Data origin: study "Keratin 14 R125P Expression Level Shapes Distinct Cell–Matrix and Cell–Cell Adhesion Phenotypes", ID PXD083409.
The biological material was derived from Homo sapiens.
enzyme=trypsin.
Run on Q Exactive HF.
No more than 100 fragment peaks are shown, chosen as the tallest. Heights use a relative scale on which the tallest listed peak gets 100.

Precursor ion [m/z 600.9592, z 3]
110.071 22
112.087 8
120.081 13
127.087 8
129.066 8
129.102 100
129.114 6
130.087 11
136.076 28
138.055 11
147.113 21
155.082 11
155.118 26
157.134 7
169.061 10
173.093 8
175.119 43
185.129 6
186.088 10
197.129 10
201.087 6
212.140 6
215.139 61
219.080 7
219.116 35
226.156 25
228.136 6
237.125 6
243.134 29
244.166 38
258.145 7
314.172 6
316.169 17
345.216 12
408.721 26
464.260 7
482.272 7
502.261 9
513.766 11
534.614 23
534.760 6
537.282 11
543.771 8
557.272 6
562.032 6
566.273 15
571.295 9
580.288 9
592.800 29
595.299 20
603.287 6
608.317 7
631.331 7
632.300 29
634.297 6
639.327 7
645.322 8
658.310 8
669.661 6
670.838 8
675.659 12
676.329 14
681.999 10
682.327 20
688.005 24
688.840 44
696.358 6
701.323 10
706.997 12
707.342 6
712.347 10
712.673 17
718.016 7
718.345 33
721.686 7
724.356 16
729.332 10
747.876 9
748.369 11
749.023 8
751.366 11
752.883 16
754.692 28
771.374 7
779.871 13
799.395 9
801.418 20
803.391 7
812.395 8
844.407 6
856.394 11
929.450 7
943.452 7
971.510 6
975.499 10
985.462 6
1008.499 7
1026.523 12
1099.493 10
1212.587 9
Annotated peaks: 147.113 -> y1, 244.166 -> y2, 345.216 -> y3, 482.272 -> y4, 696.358 -> y6, 856.394 -> y7, 1099.493 -> y9, 1212.587 -> y10, 670.838 -> y11++, 779.871 -> y13++, 844.407 -> y14++, 243.134 -> b2, 314.172 -> b3, 408.721 -> b7++, 129.102 -> y1-H2O, 130.087 -> y1-NH3, 226.156 -> y2-H2O, 464.260 -> y4-H2O, 747.876 -> y13-CH4SO++, 812.395 -> y14-CH4SO++, 571.295 -> b5-H2O, 799.395 -> b7-NH3, 215.139 -> a2, 110.071 -> Imm-H
Peptide call: LEAM[Oxidation]KLNEC[Carbamidomethyl]VDHTPK (prob. 99%)
Monoisotopic mass: 1799.8546 Da | Precursor mass error: +0.6 ppm | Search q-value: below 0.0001 | Protein match: Glutathione S-transferase omega-1 (GSTO1, P78417) | Residues whose order the peaks leave open: V10-D11